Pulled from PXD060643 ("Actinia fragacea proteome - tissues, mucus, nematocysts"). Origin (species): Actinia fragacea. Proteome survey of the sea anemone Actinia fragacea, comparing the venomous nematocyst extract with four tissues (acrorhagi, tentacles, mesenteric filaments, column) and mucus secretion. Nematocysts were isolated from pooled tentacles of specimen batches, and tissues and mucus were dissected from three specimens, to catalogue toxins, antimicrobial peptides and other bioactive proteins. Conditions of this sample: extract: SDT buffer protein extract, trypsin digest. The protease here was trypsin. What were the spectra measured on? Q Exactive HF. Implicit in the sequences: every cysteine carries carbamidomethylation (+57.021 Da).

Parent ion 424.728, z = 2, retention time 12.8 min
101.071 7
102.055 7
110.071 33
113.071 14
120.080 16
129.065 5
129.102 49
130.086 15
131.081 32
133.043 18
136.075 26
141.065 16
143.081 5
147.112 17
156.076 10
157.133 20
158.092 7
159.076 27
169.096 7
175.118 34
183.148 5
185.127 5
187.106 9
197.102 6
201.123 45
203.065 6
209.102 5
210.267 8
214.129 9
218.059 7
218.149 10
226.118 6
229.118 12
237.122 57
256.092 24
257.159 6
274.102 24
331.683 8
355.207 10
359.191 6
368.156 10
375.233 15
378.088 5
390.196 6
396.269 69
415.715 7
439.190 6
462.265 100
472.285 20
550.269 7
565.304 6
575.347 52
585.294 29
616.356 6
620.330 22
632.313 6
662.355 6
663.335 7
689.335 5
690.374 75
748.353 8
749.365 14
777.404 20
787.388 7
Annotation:
175.118: y1 +R
375.233: y3 +TV
462.265: y4 +S
575.347: y5 +I
690.374: y6 +D
777.404: y7 +S
159.076: b2 +AS
274.102: b3 +D
158.092: y1-17
257.159: y2-17
141.065: b2-18
256.092: b3-18
131.081: a2
Best candidate: ASDISTVR [very strong]
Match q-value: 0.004
From protein: RNA helicase (LOC116289777, A0A6P8HAF5)
Residues: 765-772
Precursor neutral mass: 847.441 Da
Peptide ends: one end was not made by the enzyme
Stretches of unproven order: T6-V7